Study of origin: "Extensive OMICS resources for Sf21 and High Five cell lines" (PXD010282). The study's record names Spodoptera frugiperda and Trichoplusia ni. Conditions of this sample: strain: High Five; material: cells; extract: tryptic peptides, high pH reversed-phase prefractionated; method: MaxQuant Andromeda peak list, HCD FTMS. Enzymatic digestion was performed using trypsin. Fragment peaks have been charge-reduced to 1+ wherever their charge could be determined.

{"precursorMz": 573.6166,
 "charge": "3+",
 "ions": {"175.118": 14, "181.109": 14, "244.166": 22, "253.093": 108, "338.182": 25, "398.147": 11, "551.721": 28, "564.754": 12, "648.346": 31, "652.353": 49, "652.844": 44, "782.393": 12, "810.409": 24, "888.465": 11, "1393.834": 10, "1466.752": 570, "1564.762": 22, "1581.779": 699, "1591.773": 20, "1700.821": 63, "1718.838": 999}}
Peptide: HDYAQAQTRPTQFR - fairly confident
Modifications: none
Elemental formula: C74H111N25O23
Calculated monoisotopic mass: 1717.8285 Da
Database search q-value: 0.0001
Protein match: Saccharopine dehydrogenase-like oxidoreductase (LOC113496382, A0A7E5VSQ4)
Location: 257-270
Taxon: Trichoplusia ni
Neutral mass: 1717.828 Da
Residues whose order the peaks leave open: A4-R9, P10-F13
Fragment assignments: 175.118: y(1); 648.346: y(5); 652.353: y(11) 2+; 1466.752: y(12); 1581.779: y(13); 253.093: b(2); 888.465: y(7)-NH3; 1564.762: y(13)-NH3; 782.393: y(13)-H2O 2+; 398.147: b(3)-H2O; 1718.838: precursor